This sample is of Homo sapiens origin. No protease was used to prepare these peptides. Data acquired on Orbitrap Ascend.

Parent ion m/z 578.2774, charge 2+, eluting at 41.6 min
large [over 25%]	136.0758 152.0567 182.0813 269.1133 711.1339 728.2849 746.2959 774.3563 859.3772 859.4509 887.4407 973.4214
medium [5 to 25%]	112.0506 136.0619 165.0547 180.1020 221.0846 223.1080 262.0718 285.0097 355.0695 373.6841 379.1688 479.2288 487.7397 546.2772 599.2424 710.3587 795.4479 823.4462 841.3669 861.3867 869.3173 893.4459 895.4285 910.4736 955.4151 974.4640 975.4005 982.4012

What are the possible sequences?
1. LM[+15.9949]ERNNLSY | 99%

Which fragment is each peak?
{"182.0813": "y1", "269.1133": "y2", "895.4285": "y7", "774.3563": "b6", "887.4407": "b7", "974.4640": "b8", "487.7397": "b8(2+)", "710.3587": "b6-64", "379.1688": "b6-17(2+)", "823.4462": "b7-64", "910.4736": "b8-64", "479.2288": "b8-17(2+)", "859.4509": "a7", "546.2772": "parent-64(2+)", "136.0758": "imm(Y)"}

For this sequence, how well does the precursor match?
Calculation gives m/z 578.2768, hence an error of +1.1 ppm.

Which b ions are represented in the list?
b6, b7 and b8.